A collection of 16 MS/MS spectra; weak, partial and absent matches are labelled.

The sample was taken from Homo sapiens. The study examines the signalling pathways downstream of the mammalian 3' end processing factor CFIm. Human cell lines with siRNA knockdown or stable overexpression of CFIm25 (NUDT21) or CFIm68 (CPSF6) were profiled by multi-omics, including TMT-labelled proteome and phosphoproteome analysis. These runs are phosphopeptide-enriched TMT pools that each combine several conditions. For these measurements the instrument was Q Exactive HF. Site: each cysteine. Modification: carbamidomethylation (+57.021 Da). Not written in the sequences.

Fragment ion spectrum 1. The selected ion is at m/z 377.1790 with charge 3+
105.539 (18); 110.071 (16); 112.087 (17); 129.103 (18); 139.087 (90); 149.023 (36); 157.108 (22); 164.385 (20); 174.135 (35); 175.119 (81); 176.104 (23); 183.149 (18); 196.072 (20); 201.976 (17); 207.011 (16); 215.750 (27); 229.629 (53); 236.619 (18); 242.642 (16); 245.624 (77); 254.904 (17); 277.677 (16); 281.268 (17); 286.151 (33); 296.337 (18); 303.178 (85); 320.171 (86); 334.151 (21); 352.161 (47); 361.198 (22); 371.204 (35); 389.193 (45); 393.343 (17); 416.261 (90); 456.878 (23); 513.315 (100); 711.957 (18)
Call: SVRM[+15.9949]GS[+79.9663]IQR (likely); S[+79.9663]VRM[+15.9949]GSIQR (long shot)
Positional isomers that this scan does not fully resolve.
Annotated peaks (first sequence):
ion	m/z
imm(R-NH3)	112.087
y_1-H2O	157.108
y_1	175.119
b_4-H2O(2+)	236.619
b_4(2+)	245.624
y_2-NH3	286.151
y_2	303.178
y_3	416.261

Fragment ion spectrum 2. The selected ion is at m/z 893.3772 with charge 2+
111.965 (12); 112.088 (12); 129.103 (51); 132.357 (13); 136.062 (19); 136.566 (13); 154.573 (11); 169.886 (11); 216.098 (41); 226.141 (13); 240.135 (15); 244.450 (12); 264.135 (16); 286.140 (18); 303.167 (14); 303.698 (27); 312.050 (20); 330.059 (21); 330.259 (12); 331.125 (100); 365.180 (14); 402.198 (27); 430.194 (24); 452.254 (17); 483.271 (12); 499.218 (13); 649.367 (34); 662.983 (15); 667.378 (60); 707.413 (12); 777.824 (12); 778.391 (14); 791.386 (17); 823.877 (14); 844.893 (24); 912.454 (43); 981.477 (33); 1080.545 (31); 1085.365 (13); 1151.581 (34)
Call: not identified

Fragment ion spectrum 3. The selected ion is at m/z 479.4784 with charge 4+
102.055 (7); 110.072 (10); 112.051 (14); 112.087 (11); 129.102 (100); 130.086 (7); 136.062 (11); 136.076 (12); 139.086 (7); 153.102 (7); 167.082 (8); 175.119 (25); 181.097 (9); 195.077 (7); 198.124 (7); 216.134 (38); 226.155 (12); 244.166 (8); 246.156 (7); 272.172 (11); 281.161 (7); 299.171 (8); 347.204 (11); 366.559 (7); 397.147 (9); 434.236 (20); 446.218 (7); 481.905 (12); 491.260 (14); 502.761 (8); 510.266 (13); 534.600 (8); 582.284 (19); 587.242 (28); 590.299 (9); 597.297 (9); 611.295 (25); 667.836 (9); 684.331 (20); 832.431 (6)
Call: unidentified

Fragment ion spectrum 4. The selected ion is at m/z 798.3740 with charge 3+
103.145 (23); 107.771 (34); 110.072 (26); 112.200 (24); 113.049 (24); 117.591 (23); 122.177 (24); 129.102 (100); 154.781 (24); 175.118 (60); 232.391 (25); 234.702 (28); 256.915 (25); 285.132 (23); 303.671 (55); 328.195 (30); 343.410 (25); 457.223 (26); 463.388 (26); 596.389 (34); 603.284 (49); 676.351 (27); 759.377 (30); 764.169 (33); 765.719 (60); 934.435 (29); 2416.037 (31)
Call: not identified

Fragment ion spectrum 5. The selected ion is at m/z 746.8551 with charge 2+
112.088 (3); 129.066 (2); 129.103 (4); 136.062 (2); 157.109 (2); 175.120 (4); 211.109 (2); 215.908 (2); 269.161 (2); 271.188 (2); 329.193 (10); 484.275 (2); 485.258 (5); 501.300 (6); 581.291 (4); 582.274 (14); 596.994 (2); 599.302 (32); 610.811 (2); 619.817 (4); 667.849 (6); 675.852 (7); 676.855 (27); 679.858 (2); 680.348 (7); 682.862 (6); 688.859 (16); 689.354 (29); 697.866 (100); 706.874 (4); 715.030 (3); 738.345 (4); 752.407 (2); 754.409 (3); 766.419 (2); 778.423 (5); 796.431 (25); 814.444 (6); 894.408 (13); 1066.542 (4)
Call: RRGNDPLTSS[+79.9663]PGR (likely); RRGNDPLTS[+79.9663]SPGR (long shot); RRGNDPLT[+79.9663]SSPGR (long shot)
Positional isomers that this scan does not fully resolve.
Annotated peaks (first sequence):
ion	m/z
imm(R-NH3)	112.088
y_1-H2O	157.109
y_1	175.120
y_3	329.193
b_4	484.275
b_5-H2O	581.291
b_5-NH3	582.274
b_5	599.302
b_12-H3PO4(2+)	610.811
y_12-H3PO4(2+)	619.817
precursor-H3PO4(2+)	697.866
precursor-NH3(2+)	738.345
y_8-H3PO4	796.431
y_8	894.408
b_10-H3PO4	1066.542

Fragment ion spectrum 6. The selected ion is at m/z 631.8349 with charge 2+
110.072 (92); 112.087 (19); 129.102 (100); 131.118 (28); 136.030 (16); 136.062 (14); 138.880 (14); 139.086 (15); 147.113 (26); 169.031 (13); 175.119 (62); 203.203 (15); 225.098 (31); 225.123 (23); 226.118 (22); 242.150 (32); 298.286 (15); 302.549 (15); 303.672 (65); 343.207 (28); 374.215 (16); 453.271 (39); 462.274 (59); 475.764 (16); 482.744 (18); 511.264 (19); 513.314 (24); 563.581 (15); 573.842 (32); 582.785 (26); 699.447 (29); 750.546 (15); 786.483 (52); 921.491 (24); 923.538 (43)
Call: no reliable match

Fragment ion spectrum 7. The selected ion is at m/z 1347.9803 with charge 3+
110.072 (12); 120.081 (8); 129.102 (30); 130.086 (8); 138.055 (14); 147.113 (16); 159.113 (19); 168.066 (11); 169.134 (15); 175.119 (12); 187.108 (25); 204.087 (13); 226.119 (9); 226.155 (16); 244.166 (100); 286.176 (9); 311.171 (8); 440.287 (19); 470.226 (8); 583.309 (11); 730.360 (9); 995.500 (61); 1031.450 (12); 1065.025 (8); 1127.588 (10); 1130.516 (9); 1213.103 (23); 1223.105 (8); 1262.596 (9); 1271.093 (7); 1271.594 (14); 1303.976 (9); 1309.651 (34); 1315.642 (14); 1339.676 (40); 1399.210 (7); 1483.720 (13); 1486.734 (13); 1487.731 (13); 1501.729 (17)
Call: none found

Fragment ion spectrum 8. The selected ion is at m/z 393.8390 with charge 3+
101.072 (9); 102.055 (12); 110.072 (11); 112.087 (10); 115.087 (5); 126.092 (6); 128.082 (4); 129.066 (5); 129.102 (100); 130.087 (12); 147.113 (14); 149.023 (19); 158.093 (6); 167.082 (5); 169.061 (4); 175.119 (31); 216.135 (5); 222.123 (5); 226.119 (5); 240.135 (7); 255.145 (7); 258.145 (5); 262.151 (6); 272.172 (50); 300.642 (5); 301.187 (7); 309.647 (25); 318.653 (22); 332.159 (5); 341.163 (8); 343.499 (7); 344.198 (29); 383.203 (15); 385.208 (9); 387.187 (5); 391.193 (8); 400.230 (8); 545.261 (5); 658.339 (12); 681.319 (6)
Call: no confident match

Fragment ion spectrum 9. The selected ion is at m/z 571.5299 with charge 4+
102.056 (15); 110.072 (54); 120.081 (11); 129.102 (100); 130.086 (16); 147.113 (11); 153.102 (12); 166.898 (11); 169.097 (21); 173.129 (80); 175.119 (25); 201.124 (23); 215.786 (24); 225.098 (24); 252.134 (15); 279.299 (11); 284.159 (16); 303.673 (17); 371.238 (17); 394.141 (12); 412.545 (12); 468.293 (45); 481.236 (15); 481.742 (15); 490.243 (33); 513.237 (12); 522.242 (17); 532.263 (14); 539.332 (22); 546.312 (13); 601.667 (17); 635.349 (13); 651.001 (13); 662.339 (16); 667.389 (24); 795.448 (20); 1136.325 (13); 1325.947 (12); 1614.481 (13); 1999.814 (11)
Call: not identified

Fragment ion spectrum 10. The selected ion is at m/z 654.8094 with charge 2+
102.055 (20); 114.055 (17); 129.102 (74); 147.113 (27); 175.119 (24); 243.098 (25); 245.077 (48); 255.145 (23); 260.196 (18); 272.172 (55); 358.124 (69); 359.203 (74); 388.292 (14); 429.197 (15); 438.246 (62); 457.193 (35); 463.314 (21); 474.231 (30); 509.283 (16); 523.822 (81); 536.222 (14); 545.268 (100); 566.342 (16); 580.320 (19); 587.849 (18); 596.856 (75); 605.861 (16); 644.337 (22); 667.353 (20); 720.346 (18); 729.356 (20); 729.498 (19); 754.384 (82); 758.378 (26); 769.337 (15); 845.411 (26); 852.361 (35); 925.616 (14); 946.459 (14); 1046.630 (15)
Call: none found

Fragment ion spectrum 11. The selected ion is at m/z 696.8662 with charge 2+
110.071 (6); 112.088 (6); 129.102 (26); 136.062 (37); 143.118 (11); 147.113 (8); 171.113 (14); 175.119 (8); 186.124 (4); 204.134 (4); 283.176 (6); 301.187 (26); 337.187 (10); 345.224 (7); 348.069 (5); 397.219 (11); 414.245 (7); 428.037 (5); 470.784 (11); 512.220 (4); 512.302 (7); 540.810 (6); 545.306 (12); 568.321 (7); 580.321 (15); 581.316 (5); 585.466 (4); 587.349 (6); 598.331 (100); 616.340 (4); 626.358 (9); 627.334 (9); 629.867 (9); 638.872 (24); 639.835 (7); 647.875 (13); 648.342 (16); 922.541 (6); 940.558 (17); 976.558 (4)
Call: unidentified

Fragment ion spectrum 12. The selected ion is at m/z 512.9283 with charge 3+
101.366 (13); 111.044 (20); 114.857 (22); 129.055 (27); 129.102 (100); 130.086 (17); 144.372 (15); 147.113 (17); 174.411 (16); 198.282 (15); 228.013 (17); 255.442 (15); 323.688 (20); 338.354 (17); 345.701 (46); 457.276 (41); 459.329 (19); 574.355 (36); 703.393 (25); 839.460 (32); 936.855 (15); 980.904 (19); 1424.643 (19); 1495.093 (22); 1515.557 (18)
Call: unassigned

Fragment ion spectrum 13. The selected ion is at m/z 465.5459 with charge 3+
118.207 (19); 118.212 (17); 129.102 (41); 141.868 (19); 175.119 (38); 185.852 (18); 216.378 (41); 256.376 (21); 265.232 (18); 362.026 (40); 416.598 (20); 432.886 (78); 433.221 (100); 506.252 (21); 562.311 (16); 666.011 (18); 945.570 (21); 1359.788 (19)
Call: unknown

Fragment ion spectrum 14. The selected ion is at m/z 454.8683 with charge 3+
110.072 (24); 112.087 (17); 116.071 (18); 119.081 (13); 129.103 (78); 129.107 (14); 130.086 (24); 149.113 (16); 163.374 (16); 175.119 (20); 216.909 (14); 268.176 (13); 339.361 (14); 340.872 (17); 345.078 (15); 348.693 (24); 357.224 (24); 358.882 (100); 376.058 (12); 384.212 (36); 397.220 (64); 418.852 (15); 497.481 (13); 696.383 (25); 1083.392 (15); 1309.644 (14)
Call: no confident match

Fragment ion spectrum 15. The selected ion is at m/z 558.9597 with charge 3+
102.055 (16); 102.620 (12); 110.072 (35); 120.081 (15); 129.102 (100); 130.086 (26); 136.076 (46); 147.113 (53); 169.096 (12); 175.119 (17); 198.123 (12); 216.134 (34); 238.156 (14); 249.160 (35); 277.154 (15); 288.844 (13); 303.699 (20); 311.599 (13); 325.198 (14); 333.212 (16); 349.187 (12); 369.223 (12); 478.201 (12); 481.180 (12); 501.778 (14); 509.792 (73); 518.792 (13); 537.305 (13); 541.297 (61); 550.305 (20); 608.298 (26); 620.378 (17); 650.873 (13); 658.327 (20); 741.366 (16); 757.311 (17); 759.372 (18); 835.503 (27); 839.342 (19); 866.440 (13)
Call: no confident match

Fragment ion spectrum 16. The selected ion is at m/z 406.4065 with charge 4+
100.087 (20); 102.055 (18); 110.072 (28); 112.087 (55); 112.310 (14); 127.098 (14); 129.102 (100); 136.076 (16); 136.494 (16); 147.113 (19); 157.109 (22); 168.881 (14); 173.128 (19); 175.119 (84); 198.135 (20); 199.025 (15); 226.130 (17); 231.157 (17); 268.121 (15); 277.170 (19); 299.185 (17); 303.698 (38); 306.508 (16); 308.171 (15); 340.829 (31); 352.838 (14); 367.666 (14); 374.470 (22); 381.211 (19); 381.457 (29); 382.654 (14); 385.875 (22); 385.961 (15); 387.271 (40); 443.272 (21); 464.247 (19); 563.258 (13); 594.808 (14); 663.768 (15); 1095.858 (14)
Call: no reliable match